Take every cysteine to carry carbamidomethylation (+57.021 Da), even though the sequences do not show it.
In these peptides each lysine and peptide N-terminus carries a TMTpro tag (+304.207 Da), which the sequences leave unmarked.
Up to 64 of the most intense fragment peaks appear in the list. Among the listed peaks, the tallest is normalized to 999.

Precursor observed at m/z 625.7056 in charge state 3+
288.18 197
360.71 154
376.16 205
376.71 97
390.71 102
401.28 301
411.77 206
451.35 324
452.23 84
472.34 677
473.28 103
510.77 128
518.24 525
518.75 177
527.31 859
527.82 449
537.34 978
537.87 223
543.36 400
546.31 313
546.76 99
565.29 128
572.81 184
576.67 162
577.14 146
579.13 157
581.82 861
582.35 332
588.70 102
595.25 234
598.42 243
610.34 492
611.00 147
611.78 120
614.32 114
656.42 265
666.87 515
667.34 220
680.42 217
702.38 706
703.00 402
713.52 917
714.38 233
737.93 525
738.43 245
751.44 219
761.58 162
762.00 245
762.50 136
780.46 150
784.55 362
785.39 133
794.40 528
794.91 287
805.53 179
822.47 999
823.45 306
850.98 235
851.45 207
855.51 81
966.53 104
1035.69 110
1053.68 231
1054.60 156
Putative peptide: DLFAAPTAAGIAALIR [high]
Formula: C80[13C]7H144N20[15N]2O23 | Error: -0.0 ppm | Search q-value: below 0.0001 | Order not shown by the fragments: D1-F3, P6-T7
Peak annotations:
288.18  y2
401.28  y3
472.34  y4
473.28  y4 M+1
527.31  y11(2+)
537.34  b8-H2O(2+)
543.36  y5
546.31  b8(2+)
572.81  b9-H2O(2+)
581.82  b9(2+)
598.42  y13(2+)
610.34  b10(2+)
656.42  y6
666.87  b11(2+)
680.42  b3
702.38  b12(2+)
713.52  y7
714.38  y7 M+1
737.93  b13(2+)
751.44  b4
784.55  y8
785.39  y8 M+1
794.40  b14(2+)
822.47  b5
823.45  b5 M+1
850.98  b15(2+)
855.51  y9
1053.68  y11
1054.60  y11 M+1

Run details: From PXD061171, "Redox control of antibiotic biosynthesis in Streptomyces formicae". The sample analysed here came from Streptomyces formicae. Conditions of this sample: material: whole-cell biomass; medium: SFM agar; time: 5 days growth. Digestion protease: trypsin. Instrument = Orbitrap Eclipse; fragmentation = CID. Fragment m/z values are accurate only to about 0.5.